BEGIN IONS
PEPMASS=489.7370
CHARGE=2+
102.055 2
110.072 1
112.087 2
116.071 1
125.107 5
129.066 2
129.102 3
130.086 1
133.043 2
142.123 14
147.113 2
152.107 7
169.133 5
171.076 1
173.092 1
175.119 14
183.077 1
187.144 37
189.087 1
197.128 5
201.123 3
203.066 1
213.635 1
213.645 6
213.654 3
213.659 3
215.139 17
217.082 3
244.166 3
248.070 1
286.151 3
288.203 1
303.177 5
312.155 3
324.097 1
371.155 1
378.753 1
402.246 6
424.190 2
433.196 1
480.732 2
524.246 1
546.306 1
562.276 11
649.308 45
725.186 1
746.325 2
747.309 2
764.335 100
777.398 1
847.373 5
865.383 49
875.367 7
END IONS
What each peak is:
R-NH3 immonium: 112.09
C(cam) immonium: 133.04
y_1: 175.12
a_2: 187.14
internal TD-CO: 189.09
b_2-H2O: 197.13
internal DS: 203.07
b_2: 215.14
internal TD: 217.08
internal SC(+57.02): 248.07
y_2-NH3: 286.15
y_2: 303.18
b_3-H2O: 312.16
y_3: 402.25
y_7-H2O^2+: 424.19
y_7^2+: 433.20
precursor-H2O^2+: 480.73
y_4: 562.28
y_5: 649.31
y_6-H2O: 746.33
y_6-NH3: 747.31
y_6: 764.34
y_7-H2O: 847.37
y_7: 865.38
Best candidate: LTDSC(+57.02)VQR
P(correct): 0.99
Close rivals: none
Modifications: carbamidomethylation on C5
Formula: C38H67N13O15S
Share of listed intensity explained: 79%
Backbone bonds with an ion: 7 of 7
Species: Homo sapiens

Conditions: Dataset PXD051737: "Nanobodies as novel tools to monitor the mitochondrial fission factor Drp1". The sample under study is from Homo sapiens. The protease here was trypsin. Instrument | Q Exactive HF. Note that fragments of known charge are reported as if singly charged.